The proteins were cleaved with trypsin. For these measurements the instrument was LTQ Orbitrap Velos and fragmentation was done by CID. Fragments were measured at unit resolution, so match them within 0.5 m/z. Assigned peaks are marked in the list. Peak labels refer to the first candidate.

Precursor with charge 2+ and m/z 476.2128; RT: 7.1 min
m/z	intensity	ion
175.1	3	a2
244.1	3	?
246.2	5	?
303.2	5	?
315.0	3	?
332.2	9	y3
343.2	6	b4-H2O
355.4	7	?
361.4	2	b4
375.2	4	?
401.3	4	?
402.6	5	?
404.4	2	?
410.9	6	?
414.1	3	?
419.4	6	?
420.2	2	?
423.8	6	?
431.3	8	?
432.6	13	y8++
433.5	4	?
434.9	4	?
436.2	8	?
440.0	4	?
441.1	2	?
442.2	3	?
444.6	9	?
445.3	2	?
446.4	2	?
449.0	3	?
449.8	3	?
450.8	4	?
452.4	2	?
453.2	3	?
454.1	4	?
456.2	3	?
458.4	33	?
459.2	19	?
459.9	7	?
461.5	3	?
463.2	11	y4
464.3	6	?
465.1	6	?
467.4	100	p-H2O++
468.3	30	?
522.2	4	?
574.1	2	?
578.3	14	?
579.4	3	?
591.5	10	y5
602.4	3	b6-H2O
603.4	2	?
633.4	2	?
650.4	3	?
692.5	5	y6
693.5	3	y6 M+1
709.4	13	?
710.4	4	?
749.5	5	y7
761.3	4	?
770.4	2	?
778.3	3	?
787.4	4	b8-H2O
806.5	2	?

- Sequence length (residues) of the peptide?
  Residues: 9.

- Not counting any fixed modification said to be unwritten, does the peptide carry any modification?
  Nope.

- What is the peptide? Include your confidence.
  SDGTQMGQK
Probability correct: 99%

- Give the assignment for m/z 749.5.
  Assignment for m/z 749.5: y7, i.e. the last 7 residues (GTQMGQK), charge 1+.

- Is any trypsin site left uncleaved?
  None present.

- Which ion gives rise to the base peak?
  Identity of m/z 467.4: p-H2O++ - the whole peptide after loss of water.